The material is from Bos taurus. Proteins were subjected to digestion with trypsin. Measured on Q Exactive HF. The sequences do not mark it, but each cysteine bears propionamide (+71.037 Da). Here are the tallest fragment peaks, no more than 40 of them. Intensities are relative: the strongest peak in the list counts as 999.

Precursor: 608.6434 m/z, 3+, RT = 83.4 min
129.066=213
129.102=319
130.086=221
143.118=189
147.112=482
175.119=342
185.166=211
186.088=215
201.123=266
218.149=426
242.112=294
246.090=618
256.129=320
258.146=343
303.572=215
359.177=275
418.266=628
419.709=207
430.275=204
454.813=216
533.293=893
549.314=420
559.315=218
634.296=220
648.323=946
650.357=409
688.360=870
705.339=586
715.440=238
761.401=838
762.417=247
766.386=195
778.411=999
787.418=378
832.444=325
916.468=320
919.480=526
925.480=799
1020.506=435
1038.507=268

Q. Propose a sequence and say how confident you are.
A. MNLFQAVTSALDN[Deamidated]SLAK
Reliability: firm
Runners-up: none found

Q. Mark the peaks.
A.
648.323  y(6)
533.293  y(5)
761.401  y(7)
418.266  y(4)
246.090  b(2)
705.339  b(6)
919.480  y(9)
147.112  y(1)
1020.506  y(10)
218.149  y(2)
258.146  y(5)-H2O^2
832.444  y(8)
129.102  y(1)-H2O
359.177  b(3)
201.123  y(2)-NH3
130.086  y(1)-NH3
634.296  b(5)